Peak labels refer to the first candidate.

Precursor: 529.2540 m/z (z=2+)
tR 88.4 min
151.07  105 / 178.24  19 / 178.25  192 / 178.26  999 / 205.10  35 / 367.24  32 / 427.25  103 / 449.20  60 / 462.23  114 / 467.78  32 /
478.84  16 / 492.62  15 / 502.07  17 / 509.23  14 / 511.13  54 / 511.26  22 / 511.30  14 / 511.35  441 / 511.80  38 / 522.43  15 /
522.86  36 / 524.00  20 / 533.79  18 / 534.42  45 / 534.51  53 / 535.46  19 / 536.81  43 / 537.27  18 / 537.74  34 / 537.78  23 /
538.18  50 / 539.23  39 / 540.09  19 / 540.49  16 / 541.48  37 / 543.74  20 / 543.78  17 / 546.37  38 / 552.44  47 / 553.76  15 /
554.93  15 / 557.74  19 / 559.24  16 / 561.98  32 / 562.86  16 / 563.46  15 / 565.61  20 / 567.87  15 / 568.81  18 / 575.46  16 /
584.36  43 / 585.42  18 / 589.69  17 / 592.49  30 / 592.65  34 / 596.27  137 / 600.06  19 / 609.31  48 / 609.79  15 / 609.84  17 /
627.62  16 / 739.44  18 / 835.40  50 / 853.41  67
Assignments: b5 = 596.27, y4 = 462.23, b8 = 853.41, b4 = 449.20, b8-18 = 835.40, y5 = 609.31, y1 = 205.10
Peptide: DVYAFGTVW (0.90)
Mods: none
Formula: C52H68N10O14
Monoisotopic mass: 1056.4916 Da
Error: +1.7 ppm
Intensity explained: 14%
Backbone bonds with an ion: 3 of 8
Taxon: Homo sapiens

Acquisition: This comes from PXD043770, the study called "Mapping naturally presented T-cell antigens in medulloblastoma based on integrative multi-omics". The specimen is from Homo sapiens. Experimental condition: material: brain tumor tissue; clinical group: medulloblastoma; extract: HLA class I immunoprecipitation (W6/32). Digestion protocol: none (no protease). Note that the data were acquired on Orbitrap Fusion Lumos with CID fragmentation.